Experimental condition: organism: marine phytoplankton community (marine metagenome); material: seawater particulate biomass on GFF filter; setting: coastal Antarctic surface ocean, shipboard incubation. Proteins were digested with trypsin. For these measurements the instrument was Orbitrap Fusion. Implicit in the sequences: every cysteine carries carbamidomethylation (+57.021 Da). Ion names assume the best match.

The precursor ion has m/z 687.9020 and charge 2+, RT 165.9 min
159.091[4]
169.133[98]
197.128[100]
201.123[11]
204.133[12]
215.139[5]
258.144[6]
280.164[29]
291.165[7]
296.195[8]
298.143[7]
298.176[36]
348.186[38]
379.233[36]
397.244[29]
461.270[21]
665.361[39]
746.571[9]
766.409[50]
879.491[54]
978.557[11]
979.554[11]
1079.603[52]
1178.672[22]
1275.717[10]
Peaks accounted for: b2 197.128 | a2 169.133 | y9 879.491 | y11 1079.603 | y8 766.409 | y7 665.361 | y4 348.186 | internal PVT 298.176 | b4-H2O 379.233 | b4 397.244 | internal PVT-H2O 280.164 | y12 1178.672 | y5 461.270 | y2 204.133 | internal VT 201.123 | y10 isotope 979.554 | y10 978.557 | y13 1275.717 | b3 296.195 | y3 291.165 | internal LGS 258.144 | internal LT 215.139
Putative peptide: VPVTVLTGFLGSGK, probability 50%; VPVTVITGFLGSGK, probability 50%
The sequence fits with Ile and with Leu.
Neutral mass: 1373.789 Da